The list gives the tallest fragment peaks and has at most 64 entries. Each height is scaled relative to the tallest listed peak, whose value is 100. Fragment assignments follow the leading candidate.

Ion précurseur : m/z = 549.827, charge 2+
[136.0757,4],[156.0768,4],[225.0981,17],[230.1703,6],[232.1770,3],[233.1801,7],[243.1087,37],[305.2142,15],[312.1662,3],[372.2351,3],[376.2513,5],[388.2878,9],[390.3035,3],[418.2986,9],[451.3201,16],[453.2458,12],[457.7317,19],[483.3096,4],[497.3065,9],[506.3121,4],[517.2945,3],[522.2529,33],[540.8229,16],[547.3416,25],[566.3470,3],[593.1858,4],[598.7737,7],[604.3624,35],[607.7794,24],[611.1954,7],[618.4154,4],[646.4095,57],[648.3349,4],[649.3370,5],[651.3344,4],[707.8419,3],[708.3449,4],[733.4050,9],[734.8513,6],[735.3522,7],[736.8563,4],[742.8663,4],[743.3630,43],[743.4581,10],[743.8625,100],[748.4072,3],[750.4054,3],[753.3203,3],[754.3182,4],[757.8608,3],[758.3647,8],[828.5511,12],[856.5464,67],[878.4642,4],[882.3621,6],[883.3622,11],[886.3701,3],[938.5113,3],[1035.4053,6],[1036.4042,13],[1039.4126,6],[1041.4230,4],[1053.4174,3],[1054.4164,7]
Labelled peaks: [(243.1087, "y2 +HS"), (453.2458, "y4 +PL"), (418.2986, "b1 +[+304.2071]-I"), (547.3416, "b2 +E"), (646.4095, "b3 +V"), (743.4581, "b4 +P"), (856.5464, "b5 +L"), (497.3065, "b6++ +H"), (225.0981, "y2-H2O"), (390.3035, "a1"), (618.4154, "a3"), (828.5511, "a5"), (540.8229, "parent-H2O++"), (305.2142, "intact tag")]
Leading candidate: [+304.2071]-IEVPLHS
Reliability: secure, 98%
Mods: a TMTpro tag on the N-terminus | Formula: C44[13C]7H84N10[15N]2O14 | Intensity explained: 38% | Protein: Heat shock protein 105 kDa (Hsph1, Q61699) | Stretches of unproven order: none

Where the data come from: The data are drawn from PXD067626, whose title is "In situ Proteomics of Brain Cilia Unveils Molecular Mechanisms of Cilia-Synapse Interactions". Organism of origin: Mus musculus. Streptavidin bead enrichment of biotinylated proteins, on-bead trypsin digestion, TMTpro labelling, pooling, high-pH reversed-phase fractionation (6 or 12 fractions); nanoLC on Accucore C18 with FAIMS on Orbitrap Exploris 480 or Ascend, HCD MS2. Experimental condition: extract: streptavidin-enriched biotinylated proteins; fraction: fraction 4. Digestion was done with trypsin. The peptide ions were fragmented by HCD.